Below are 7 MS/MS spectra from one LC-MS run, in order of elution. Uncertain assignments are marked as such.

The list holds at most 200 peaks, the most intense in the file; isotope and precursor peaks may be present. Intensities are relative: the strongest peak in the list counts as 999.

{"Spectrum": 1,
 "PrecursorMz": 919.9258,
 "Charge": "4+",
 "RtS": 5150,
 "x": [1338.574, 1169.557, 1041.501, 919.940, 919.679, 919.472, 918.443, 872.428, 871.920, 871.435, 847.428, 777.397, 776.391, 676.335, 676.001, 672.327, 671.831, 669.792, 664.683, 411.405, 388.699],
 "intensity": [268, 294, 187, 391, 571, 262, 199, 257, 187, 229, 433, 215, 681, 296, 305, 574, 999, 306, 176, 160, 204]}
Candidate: KGHPSPSGADMDSAPPSSHAESTPVGGESAAPIDFER picked at isotope +1
Estimated probability: 0.60
Next best: none close
Assignments: y6 = 776.391 | y6(2+) = 388.699 | y7 = 847.428 | y23(2+) = 1169.557 | b14 = 1338.574 | b14(2+) = 669.792 | y6+i = 777.397

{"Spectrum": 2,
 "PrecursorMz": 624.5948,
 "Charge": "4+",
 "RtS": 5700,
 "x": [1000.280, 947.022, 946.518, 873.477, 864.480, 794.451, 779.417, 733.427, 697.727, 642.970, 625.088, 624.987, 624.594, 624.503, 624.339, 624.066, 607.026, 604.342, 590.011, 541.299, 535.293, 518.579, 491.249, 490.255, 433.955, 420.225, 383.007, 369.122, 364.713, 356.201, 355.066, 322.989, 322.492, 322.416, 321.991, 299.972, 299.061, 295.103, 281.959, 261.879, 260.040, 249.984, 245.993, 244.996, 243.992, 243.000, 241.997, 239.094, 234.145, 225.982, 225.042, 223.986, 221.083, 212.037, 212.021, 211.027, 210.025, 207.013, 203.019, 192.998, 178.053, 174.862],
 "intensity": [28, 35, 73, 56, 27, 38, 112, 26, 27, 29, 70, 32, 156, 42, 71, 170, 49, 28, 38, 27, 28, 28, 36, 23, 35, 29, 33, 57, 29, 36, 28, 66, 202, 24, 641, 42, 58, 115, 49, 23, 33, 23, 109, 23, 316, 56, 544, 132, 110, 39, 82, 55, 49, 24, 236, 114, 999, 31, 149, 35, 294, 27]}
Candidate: unknown

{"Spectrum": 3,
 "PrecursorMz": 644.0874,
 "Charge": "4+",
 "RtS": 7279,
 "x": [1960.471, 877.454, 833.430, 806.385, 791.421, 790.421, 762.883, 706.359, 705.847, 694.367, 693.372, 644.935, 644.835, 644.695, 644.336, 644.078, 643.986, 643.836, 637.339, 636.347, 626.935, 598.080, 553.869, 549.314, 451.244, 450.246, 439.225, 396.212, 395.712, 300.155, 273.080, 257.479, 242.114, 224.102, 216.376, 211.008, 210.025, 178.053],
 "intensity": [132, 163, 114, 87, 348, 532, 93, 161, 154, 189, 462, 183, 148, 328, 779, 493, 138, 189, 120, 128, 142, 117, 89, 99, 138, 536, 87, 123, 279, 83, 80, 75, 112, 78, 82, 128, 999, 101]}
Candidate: IADLSHLKEMGSQITASPGSVGFAR picked at isotope +1
Estimated probability: 0.90
Next best: none close
Calculated monoisotopic mass: 2571.3115 Da; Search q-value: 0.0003; Order taken from the database: I1-D3, L4-Q13, I14-A16, G22-R25
Assignments: y4 = 450.246 | y5 = 549.314 | y6 = 636.347 | y7 = 693.372 | y8 = 790.421 | y8(2+) = 395.712 | y9 = 877.454 | y9(2+) = 439.225 | b3 = 300.155 | b13(2+) = 705.847 | prec(4+) = 643.836 | int(SPG-18) = 224.102 | int(SPG) = 242.114 | y8(2+)+i = 396.212 | y8+i = 791.421

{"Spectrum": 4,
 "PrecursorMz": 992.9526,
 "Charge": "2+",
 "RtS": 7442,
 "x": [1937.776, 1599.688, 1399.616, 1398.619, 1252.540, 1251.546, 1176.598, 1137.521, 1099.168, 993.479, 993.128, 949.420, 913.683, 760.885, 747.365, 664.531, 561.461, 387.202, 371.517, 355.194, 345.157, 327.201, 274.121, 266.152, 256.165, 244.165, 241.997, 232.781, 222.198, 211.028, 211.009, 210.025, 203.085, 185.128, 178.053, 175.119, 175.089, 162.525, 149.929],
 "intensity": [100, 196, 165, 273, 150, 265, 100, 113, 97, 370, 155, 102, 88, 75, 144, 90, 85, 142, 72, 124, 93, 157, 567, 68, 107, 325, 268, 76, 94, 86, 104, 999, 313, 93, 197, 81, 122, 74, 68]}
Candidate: AMALAEFNSTSN[+0.9840]TSWEPK
Estimated probability: 0.98
Next best: none close
Calculated monoisotopic mass: 1983.8884 Da; Precursor mass error: +1.1 ppm; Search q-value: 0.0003; Order taken from the database: A1-M2, A5-E6, N8-T10, S11-N12, T13-E16, P17-K18
Assignments: y2 = 244.165 | y6 = 747.365 | y8 = 949.420 | y11 = 1251.546 | y12 = 1398.619 | b2 = 203.085 | b3 = 274.121 | b4 = 387.202 | y3-18 = 355.194 | a2 = 175.089 | int(AL) = 185.128 | int(ALA) = 256.165 | y11+i = 1252.540 | y12+i = 1399.616

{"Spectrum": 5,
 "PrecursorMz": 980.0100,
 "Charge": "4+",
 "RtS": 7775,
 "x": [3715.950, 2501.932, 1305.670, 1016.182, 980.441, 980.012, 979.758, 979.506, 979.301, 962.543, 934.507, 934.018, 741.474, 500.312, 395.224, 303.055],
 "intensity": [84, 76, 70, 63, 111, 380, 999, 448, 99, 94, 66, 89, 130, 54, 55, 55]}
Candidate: IHRVIDDLPDMEGEEVAKPQEWGATKVEPVGLLSR picked at isotope +3
Estimated probability: 0.55
Next best: none close
Assignments: y7 = 741.474 | y17(2+) = 934.018 | b8 = 962.543 | b11 = 1305.670

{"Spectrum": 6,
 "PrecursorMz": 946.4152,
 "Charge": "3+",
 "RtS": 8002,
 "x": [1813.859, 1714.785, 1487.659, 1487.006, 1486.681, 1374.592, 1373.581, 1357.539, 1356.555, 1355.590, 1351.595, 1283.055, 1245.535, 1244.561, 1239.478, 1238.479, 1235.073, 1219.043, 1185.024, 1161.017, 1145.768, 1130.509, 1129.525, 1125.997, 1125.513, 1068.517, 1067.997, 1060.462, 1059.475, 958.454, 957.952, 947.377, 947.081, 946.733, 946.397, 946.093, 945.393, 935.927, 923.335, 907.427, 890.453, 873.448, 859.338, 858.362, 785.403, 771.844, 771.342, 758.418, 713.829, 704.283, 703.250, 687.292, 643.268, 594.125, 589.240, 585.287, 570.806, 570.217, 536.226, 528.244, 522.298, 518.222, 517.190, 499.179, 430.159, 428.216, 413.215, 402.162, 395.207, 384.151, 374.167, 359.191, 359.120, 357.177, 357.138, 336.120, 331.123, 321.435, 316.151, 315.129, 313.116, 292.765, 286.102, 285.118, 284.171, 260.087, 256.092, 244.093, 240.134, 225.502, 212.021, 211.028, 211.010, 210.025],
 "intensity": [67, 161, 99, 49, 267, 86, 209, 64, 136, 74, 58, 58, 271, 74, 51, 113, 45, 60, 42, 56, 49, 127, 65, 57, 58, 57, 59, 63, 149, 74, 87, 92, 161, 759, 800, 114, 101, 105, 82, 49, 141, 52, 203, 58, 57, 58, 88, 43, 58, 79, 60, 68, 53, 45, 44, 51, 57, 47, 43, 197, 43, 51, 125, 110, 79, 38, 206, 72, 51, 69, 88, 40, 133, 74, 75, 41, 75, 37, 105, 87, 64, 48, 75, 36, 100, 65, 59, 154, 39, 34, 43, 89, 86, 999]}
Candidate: ASDGADADGYTVDILQDALSSEDN[+0.9840]EKH
Estimated probability: 0.99
Next best: none close
Calculated monoisotopic mass: 2836.2159 Da; Precursor mass error: +2.8 ppm; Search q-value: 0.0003; Organism: Trypanosoma cruzi; Order taken from the database: A1-G4, G9-Y10, L19-S20, S21-E22, K26-H27
Assignments: y2 = 284.171 | y3 = 413.215 | y4 = 528.244 | y5 = 643.268 | y7 = 859.338 | y9 = 1059.475 | y10 = 1130.509 | y11 = 1245.535 | y12 = 1373.581 | y12(2+) = 687.292 | y13 = 1486.681 | y15 = 1714.785 | y16 = 1813.859 | y16(2+) = 907.427 | y17(2+) = 957.952 | y19(2+) = 1067.997 | y20(2+) = 1125.513 | y21(2+) = 1161.017 | b4 = 331.123 | b5 = 402.162 | b6 = 517.190 | b8 = 703.250 | b10 = 923.335 | b13 = 1238.479 | y3-18 = 395.207 | y12-18 = 1355.590 | y12-17 = 1356.555 | b3-18 = 256.092 | b4-18 = 313.116 | b5-18 = 384.151 | b6-18 = 499.179 | b7-18 = 570.217 | a5 = 374.167 | int(QD) = 244.093 | int(SDG) = 260.087 | int(QDA) = 315.129 | int(TVD) = 316.151 | int(DGY) = 336.120 | int(LQD) = 357.177 | int(DGAD) = 359.120 | int(ALSS) = 359.191 | int(LQDA) = 428.216 | y17(2+)+i = 958.454 | b13+i = 1239.478 | y12+i = 1374.592

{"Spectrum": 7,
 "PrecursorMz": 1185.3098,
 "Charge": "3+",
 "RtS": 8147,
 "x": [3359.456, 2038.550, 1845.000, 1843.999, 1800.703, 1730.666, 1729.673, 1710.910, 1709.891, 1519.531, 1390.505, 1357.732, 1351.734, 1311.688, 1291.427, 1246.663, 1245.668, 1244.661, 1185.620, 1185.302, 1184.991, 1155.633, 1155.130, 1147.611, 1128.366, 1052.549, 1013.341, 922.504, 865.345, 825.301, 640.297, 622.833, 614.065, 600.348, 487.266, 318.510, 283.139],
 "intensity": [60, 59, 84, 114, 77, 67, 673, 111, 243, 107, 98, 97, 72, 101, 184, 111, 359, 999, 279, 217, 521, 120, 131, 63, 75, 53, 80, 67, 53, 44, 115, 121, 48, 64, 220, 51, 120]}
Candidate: ALVDPTEQRLIDSASLPFGGKIPPFGTTIGIGER picked at isotope +1
Estimated probability: 0.60
Next best: none close
Assignments: y11 = 1147.611 | y12 = 1244.661 | y12(2+) = 622.833 | y13 = 1357.732 | y18 = 1843.999 | y18(2+) = 922.504 | b12 = 1351.734 | b16 = 1709.891 | b22(2+) = 1155.130 | int(PFGGK) = 487.266 | int(PFGGKI) = 600.348 | b22(2+)+i = 1155.633 | y12+i = 1245.668 | y12+2i = 1246.663 | y18+i = 1845.000

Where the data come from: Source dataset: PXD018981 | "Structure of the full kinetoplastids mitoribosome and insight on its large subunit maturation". The study's record names Leishmania tarentolae and Trypanosoma cruzi cruzi. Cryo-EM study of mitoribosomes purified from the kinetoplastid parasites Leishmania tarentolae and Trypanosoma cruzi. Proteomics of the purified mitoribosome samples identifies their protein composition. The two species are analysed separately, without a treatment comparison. Proteins were subjected to digestion with trypsin. Run on Q Exactive.